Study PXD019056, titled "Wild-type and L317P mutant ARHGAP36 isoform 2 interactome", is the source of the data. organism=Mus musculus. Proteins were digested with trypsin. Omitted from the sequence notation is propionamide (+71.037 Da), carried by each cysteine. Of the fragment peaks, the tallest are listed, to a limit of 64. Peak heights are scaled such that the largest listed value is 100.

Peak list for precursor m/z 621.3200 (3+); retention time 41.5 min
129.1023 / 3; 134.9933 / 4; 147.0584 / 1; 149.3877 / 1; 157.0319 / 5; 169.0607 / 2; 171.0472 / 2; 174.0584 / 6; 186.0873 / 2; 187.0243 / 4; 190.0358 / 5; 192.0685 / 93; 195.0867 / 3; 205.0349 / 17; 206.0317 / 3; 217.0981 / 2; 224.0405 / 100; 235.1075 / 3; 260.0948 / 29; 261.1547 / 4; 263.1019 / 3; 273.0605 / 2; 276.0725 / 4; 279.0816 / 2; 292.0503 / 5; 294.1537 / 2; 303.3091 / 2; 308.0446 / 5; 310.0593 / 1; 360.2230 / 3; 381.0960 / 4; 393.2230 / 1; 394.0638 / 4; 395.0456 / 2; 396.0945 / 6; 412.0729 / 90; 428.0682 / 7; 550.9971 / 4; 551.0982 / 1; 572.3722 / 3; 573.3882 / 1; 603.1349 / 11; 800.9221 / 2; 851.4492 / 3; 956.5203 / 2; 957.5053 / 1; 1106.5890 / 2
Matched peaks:
261.1547 y2
360.2230 y3
572.3722 y5
263.1019 b2
129.1023 y1-H2O
235.1075 a2
Candidates:
* FDAERPVDCSVIVVNK | 0.90
Mods: only the fixed ones; Elemental formula: C81H132N22O26S; Calculated monoisotopic mass: 1860.9404 Da; Precursor error: -1.2 ppm; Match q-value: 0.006; Protein match: Nuclear receptor coactivator 5 (Ncoa5, Q91W39); Residues: 192-207; Taxon: Mus musculus; Precursor neutral mass: 1860.938 Da; Stretches of unproven order: F1-D2, A3-V11, I12-V13, N15-K16